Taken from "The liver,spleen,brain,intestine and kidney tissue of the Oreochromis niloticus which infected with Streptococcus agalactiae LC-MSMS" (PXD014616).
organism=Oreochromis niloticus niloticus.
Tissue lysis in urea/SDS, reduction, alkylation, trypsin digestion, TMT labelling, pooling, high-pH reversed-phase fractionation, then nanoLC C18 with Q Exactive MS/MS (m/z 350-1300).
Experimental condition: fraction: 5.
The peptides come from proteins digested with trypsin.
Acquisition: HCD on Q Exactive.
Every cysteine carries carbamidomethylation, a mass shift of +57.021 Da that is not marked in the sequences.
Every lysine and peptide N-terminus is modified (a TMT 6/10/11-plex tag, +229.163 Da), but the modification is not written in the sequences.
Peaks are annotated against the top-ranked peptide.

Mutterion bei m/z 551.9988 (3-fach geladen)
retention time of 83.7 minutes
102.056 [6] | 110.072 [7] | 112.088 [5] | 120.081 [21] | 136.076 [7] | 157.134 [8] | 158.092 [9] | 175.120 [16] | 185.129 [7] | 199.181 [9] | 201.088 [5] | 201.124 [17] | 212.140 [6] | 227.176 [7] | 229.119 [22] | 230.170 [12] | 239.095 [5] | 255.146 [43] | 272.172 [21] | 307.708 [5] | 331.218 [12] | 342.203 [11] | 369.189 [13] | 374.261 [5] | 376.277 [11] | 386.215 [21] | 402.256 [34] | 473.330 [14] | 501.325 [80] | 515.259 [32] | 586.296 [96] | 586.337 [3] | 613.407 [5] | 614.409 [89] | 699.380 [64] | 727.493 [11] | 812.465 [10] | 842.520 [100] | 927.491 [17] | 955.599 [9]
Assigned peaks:
mz,ion
175.120,y1
272.172,y2
386.215,y3
515.259,y4
586.296,y5
699.380,y6
812.465,y7
927.491,y8
331.218,b1
402.256,b2
501.325,b3
614.409,b4
727.493,b5
842.520,b6
955.599,b7
158.092,y1-NH3
255.146,y2-NH3
369.189,y3-NH3
374.261,a2
473.330,a3
157.134,internal LA-CO
185.129,internal LA
199.181,internal LL-CO
201.088,internal AE
201.124,internal LD-CO
227.176,internal LL
229.119,internal LD
342.203,internal LLD
102.056,imm(E)
112.088,imm(R-NH3)
230.170,tag ion
Candidate sequences:
1. TAVLLDILAENPR (prob. 99%)
PTMs: only the fixed ones
Chemical formula: C71[13C]4H129N18[15N]O22
Calculated monoisotopic mass: 1652.9664 Da
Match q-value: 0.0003
Protein match: BCL10 immune signaling adaptor (bcl10, I3JS82)
Location: 63-75
Species: Oreochromis niloticus
Precursor neutral mass: 1652.975 Da
Order taken from the database: none